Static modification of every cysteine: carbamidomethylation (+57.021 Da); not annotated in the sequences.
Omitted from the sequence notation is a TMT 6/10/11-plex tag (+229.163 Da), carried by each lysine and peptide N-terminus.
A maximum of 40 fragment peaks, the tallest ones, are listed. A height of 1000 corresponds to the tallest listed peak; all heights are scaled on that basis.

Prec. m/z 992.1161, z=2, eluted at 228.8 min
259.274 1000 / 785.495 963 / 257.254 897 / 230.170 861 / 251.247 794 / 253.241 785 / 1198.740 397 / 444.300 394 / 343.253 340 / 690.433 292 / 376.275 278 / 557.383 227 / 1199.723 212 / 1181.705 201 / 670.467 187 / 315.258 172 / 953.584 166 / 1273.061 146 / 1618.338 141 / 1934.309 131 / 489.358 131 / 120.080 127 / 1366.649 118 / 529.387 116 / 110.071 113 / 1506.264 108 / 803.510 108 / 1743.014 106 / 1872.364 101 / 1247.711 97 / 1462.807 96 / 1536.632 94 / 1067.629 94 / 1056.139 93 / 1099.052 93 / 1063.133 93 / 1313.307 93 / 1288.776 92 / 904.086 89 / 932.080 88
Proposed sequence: LTLIDPANLLSNLK
Match probability: 99%
Modified residues: only the fixed ones
Precursor mass error: -0.3 ppm
Backbone bonds with an ion: 11 of 13
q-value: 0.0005
Residues whose order the peaks leave open: P6-A7, S11-N12
Identified fragments:
| m/z | ion |
|---|---|
| 230.170 | intact tag |
| 315.258 | a1 |
| 343.253 | b1 |
| 376.275 | y1 |
| 444.300 | b2 |
| 489.358 | y2 |
| 529.387 | a3 |
| 557.383 | b3 |
| 670.467 | b4 |
| 690.433 | y4 |
| 785.495 | b5 |
| 803.510 | y5 |
| 953.584 | b7 |
| 1067.629 | b8 |
| 1181.705 | y9-17 |
| 1198.740 | y9 |

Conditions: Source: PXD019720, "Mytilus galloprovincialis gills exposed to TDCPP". Taxon: Mytilus galloprovincialis. Recorded for this sample: run type: fraction series; material: gills; mixed conditions: control, solvent control (acetone) and TDCPP 10 µg/L at 7 and 28 days; extract: high pH reversed-phase peptide fraction; fraction: fraction 8. The peptides come from proteins digested with trypsin. These spectra were measured on LTQ Orbitrap Elite.